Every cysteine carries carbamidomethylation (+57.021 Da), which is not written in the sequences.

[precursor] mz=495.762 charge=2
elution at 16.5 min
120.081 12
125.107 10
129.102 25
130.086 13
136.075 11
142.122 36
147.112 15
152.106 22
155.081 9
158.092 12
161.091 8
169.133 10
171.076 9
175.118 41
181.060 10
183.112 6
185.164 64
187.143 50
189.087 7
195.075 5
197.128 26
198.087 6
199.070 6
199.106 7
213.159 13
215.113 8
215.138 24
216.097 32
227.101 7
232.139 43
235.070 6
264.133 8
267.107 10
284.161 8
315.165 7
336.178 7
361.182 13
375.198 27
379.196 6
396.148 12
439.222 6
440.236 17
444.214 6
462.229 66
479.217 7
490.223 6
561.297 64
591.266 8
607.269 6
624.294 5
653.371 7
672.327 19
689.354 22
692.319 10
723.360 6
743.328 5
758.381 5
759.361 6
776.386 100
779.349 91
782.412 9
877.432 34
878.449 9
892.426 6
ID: LTSQVTEGR, 0.99
PTMs: none
Formula: C40H71N13O16
Monoisotopic mass: 989.5142 Da
Matched intensity: 54%
Backbone bonds with an ion: 8 of 8
Source protein: Mediator of DNA damage checkpoint protein 1 (Mdc1, Q5PSV9)
Taxon: Mus musculus
Fragment annotation:
120.081 12 [unknown]
125.107 10 [unknown]
129.102 25 [unknown]
130.086 13 [unknown]
136.075 11 [unknown]
142.122 36 [unknown]
147.112 15 [unknown]
152.106 22 [unknown]
155.081 9 [unknown]
158.092 12 [y_1-NH3]
161.091 8 [TS-CO internal]
169.133 10 [unknown]
171.076 9 [TS-H2O internal]
175.118 41 [y_1]
181.060 10 [unknown]
183.112 6 [unknown]
185.164 64 [unknown]
187.143 50 [a_2]
189.087 7 [TS internal]
195.075 5 [unknown]
197.128 26 [b_2-H2O]
198.087 6 [SQ-H2O internal]
199.070 6 [unknown]
199.106 7 [unknown]
213.159 13 [unknown]
215.113 8 [y_2-NH3]
215.138 24 [b_2]
216.097 32 [SQ internal]
227.101 7 [unknown]
232.139 43 [y_2]
235.070 6 [unknown]
264.133 8 [unknown]
267.107 10 [unknown]
284.161 8 [b_3-H2O]
315.165 7 [SQV internal]
336.178 7 [y_6-H2O^2]
361.182 13 [y_3]
375.198 27 [unknown]
379.196 6 [unknown]
396.148 12 [unknown]
439.222 6 [y_8^2]
440.236 17 [unknown]
444.214 6 [y_4-H2O]
462.229 66 [y_4]
479.217 7 [unknown]
490.223 6 [unknown]
561.297 64 [y_5]
591.266 8 [unknown]
607.269 6 [unknown]
624.294 5 [unknown]
653.371 7 [unknown]
672.327 19 [y_6-NH3]
689.354 22 [y_6]
692.319 10 [unknown]
723.360 6 [unknown]
743.328 5 [unknown]
758.381 5 [y_7-H2O]
759.361 6 [y_7-NH3]
776.386 100 [y_7]
779.349 91 [unknown]
782.412 9 [unknown]
877.432 34 [y_8]
878.449 9 [unknown]
892.426 6 [unknown]
Probably mixed in: VISTTDAER, 2+, precursor 496.25. Ions: b_2 213.159, y_3 375.198, y_4 490.223, y_6 692.319, y_7 779.349

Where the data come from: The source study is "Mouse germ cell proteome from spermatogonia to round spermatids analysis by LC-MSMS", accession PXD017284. Organism: Mus musculus. Lysis in urea/thiourea/SDS buffer, DTT reduction, IAM alkylation, trypsin digestion; high-pH reversed-phase fractionation into five fractions; Ultimate 3000 nanoLC with Q Exactive HF data-dependent MS/MS. Protease: trypsin. Instrument and fragmentation method: Q Exactive HF, HCD.